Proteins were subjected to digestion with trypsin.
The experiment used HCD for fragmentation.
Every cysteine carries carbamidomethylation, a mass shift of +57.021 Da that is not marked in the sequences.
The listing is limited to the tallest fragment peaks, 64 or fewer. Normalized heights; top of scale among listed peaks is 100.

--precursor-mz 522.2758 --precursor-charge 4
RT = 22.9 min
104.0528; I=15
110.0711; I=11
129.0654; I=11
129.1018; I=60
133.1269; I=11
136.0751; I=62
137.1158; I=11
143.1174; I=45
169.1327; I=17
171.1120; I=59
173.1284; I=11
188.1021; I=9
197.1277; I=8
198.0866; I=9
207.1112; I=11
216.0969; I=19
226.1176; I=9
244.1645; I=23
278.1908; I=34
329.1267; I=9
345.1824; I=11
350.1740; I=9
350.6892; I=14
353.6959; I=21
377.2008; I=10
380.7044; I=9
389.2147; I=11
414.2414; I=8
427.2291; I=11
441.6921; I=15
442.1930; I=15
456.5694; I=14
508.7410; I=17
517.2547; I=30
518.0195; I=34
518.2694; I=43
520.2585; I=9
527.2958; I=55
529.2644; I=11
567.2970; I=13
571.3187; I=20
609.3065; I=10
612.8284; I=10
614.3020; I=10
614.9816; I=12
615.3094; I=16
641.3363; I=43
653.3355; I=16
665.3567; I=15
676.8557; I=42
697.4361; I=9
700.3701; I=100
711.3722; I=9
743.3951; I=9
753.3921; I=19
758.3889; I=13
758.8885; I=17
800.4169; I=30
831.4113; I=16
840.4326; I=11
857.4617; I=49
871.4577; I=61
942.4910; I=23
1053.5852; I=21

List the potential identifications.
KAENKYAGGNPVCVRPTPK, almost certain

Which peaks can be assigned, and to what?
y2 at 244.1645, y6 at 697.4361, y7 at 857.4617, y9 at 1053.5852, y9++ at 527.2958, y11++ at 612.8284, y12++ at 641.3363, y13++ at 676.8557, y14++ at 758.3889, y18+++ at 653.3355, b5 at 571.3187, b10++ at 517.2547, b12++ at 615.3094, b17+++ at 614.9816, y1-H2O at 129.1018, y7-NH3 at 840.4326, b10-NH3++ at 508.7410, precursor-NH3++++ at 518.0195, imm Y at 136.0751, precursor-NH3++++ M+1 at 518.2694, y14++ M+1 at 758.8885